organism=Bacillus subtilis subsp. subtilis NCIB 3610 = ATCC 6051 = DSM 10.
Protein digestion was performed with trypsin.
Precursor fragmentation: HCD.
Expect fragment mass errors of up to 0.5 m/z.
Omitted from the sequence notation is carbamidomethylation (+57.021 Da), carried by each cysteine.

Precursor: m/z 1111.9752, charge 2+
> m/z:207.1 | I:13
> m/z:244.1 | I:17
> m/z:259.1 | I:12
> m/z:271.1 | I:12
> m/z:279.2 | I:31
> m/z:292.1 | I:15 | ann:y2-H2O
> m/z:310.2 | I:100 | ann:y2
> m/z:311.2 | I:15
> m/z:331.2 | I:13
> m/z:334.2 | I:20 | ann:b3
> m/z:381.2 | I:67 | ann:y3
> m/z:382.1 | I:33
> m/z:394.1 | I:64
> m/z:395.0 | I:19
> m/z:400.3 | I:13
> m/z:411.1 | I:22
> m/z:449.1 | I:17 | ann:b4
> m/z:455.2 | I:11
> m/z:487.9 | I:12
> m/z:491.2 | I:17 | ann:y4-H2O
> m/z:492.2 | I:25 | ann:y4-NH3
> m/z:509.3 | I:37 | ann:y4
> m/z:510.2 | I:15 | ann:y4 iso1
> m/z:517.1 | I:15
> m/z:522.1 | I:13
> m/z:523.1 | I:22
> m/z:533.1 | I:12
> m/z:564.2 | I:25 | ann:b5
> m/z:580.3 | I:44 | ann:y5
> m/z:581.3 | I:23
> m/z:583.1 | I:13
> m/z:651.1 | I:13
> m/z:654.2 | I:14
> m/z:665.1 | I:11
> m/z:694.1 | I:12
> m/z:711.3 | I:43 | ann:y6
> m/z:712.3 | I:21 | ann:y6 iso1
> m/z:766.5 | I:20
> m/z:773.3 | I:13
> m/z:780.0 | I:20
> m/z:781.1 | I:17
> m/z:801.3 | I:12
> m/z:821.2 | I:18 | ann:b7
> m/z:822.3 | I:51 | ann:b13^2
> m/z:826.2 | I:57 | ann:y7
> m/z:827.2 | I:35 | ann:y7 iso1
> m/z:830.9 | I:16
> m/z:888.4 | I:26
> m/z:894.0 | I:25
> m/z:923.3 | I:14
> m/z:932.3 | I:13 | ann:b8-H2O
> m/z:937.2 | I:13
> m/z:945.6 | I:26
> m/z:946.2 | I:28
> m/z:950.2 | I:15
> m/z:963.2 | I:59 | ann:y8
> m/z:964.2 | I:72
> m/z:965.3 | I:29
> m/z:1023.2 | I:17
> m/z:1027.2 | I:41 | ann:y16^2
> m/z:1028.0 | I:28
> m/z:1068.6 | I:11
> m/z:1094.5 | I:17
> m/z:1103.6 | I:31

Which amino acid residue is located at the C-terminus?
Lysine (K).

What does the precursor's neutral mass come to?
Computed: 2221.936 Da. Method: (m/z − 1.00728) × 2.

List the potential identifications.
GIYDDQEEYFHDMAQAYK 0.99

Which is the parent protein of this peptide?
Uncharacterized protein YxjH (yxjH, P42319), residues 164 to 181.

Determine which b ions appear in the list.
b3, b4, b5, b7 and b13.

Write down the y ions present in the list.
y2, y3, y4, y5, y6, y7, y8 and y16.